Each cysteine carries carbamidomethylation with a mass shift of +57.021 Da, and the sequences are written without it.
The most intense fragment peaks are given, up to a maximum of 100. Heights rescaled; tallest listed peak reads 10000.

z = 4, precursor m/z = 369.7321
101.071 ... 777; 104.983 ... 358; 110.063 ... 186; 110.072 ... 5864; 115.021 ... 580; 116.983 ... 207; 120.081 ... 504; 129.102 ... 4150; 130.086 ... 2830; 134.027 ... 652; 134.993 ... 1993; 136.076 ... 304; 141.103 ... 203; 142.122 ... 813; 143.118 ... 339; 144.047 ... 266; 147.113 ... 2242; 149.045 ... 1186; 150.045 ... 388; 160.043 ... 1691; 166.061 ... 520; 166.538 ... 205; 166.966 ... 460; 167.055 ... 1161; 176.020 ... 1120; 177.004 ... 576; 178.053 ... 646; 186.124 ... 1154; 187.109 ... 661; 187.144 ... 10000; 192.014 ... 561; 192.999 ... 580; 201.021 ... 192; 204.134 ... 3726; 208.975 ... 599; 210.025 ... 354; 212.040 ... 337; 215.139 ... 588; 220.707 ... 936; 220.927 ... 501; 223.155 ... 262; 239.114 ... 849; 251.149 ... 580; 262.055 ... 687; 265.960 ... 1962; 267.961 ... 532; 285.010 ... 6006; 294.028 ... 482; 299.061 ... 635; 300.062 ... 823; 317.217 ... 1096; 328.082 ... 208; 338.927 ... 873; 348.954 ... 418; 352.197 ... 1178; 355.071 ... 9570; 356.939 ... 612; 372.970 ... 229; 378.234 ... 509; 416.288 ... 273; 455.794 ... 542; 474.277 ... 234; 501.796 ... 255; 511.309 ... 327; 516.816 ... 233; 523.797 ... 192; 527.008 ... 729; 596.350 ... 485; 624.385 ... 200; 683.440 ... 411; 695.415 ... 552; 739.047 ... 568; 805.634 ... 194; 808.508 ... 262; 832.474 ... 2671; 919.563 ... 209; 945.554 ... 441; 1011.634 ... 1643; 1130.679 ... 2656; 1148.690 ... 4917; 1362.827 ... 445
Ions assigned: 147.11 (y1 +K); 204.13 (y2 +G); 317.22 (y3 +I); 416.29 (y4 +V); 683.44 (y7 +PGI); 455.79 (y9^2 +AR); 1011.63 (y10 +T); 1148.69 (y11 +H); 1362.83 (y13 +TI); 215.14 (b2 +IT); 474.28 (b9^2); 129.10 (y1-H2O); 130.09 (y1-NH3); 186.12 (y2-H2O); 187.11 (y2-NH3); 1130.68 (y11-H2O); 187.14 (a2); 352.20 (int TIH); 110.07 (immonium H)
Assignment: ITIHTARPGIVIGK
Confidence: confident
Mods: none | Molecular formula: C67H118N20O17 | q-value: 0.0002

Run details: Digestion was done with trypsin. The mass spectrometer used for acquisition was Orbitrap Fusion. Multiply charged fragments may be listed at their singly charged m/z, since the data were charge-deconvoluted.